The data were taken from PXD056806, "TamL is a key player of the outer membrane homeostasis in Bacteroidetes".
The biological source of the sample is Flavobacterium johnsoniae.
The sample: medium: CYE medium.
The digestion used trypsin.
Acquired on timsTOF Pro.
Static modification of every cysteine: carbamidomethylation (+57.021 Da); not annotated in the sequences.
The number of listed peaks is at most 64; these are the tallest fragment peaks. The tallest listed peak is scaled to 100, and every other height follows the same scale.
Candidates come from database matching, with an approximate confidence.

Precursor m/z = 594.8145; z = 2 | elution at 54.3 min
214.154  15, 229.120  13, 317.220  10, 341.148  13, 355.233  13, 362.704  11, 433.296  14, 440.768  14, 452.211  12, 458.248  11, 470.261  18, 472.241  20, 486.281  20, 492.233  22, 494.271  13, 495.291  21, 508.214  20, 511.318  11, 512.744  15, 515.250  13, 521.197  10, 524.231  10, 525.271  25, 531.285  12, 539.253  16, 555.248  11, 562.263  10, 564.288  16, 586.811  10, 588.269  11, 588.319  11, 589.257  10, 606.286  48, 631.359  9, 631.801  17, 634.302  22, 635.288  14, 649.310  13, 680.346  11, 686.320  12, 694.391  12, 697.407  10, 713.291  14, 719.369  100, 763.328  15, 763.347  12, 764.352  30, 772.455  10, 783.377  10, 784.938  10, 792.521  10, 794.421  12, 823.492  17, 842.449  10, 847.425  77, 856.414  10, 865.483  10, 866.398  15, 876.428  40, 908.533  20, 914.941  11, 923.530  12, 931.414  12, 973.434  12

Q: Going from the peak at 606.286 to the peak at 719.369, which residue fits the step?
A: Here the gap is 113.083, a match for leucine or isoleucine (L/I) with its residue mass of 113.084.

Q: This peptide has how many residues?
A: It contains 10 residues.

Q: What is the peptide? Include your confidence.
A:
  DLLQLNDTTR (prob. 0.99)

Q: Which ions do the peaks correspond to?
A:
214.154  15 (?), 229.120  13 (b2), 317.220  10 (?), 341.148  13 (?), 355.233  13 (int(LLQ)), 362.704  11 (?), 433.296  14 (?), 440.768  14 (?), 452.211  12 (?), 458.248  11 (?), 470.261  18 (b4), 472.241  20 (y8-NH3++), 486.281  20 (?), 492.233  22 (y4), 494.271  13 (?), 495.291  21 (?), 508.214  20 (?), 511.318  11 (?), 512.744  15 (?), 515.250  13 (?), 521.197  10 (?), 524.231  10 (?), 525.271  25 (?), 531.285  12 (?), 539.253  16 (?), 555.248  11 (?), 562.263  10 (?), 564.288  16 (?), 586.811  10 (?), 588.269  11 (y5-H2O), 588.319  11 (?), 589.257  10 (y5-NH3), 606.286  48 (y5), 631.359  9 (?), 631.801  17 (?), 634.302  22 (?), 635.288  14 (?), 649.310  13 (?), 680.346  11 (?), 686.320  12 (?), 694.391  12 (?), 697.407  10 (?), 713.291  14 (?), 719.369  100 (y6), 763.328  15 (?), 763.347  12 (?), 764.352  30 (?), 772.455  10 (?), 783.377  10 (?), 784.938  10 (?), 792.521  10 (?), 794.421  12 (?), 823.492  17 (?), 842.449  10 (?), 847.425  77 (y7), 856.414  10 (?), 865.483  10 (?), 866.398  15 (?), 876.428  40 (?), 908.533  20 (?), 914.941  11 (?), 923.530  12 (?), 931.414  12 (?), 973.434  12 (?)

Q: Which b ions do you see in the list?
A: b2 and b4.